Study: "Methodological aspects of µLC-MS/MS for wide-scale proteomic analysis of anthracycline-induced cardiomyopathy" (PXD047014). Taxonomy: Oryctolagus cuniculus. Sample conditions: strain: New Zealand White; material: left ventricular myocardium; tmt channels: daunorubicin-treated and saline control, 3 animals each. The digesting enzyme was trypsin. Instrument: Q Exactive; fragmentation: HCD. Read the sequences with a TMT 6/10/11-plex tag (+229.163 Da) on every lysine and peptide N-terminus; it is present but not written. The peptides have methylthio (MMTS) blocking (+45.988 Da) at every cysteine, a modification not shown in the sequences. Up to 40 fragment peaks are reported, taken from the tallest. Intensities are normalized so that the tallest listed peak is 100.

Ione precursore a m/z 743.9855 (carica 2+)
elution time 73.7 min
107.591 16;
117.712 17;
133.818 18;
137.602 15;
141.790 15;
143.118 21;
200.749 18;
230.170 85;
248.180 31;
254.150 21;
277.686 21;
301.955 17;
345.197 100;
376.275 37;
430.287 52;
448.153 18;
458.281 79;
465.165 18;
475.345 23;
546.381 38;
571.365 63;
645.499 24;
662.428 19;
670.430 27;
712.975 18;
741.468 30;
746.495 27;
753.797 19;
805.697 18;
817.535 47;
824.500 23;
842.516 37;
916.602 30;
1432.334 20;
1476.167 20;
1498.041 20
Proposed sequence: DLIVATVAVK
Estimated confidence: 0.99
PTMs: only the fixed ones
Monoisotopic mass: 1485.9536 Da
Mass error: +1.9 ppm
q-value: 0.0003
Protein match: Bifunctional purine biosynthesis protein ATIC (ATIC, U3KMZ3)
Peaks accounted for:
mz,ion
345.20,b1
230.17,intact tag
458.28,b2
571.37,b3
430.29,a2
817.54,y6
546.38,y3
376.28,y1
842.52,b6
741.47,b5
916.60,y7
746.50,y5
670.43,b4
475.35,y2
824.50,b6-H2O